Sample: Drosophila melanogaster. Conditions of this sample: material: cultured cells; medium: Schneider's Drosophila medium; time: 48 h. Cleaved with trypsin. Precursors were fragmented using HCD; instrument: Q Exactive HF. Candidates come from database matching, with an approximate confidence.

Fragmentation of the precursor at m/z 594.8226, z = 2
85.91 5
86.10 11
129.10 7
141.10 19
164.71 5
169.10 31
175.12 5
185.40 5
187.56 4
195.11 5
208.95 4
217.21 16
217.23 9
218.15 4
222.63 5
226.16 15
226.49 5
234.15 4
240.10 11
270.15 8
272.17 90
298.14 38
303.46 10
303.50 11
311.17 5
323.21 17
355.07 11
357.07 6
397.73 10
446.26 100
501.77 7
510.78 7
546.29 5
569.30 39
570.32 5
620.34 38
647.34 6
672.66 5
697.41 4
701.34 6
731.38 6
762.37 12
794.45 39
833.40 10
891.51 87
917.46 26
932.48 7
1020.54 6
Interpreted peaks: 446.26 -> y(8)^2+, 272.17 -> y(2), 891.51 -> y(8), 794.45 -> y(7), 569.30 -> y(5), 298.14 -> b(3), 620.34 -> b(6), 169.10 -> b(2), 917.46 -> b(9), 141.10 -> a(2), 323.21 -> int(PPK), 226.16 -> int(PK), 397.73 -> y(7)^2+, 270.15 -> a(3), 501.77 -> y(9)-H2O^2+, 510.78 -> y(9)^2+, 1020.54 -> y(9), 546.29 -> y(10)^2+, 175.12 -> y(1), 195.11 -> int(PP), 697.41 -> y(6)
Likeliest peptide: PAEPPKPAEPR
Confidence: 99%
Not ruled out: none found
Chemical formula: C53H85N15O16 | Calculated mass: 1187.6299 Da | Precursor error: +0.7 ppm | Intensity explained: 76% | Bonds covered: 8 of 10 | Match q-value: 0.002 | Protein match: Stress-induced-phosphoprotein 1 (Stip1, Q9VPN5) | Protein positions: 151-161 | Organism: Drosophila melanogaster | Precursor neutral mass: 1187.631 Da | Residues the ladder does not order: P7-E9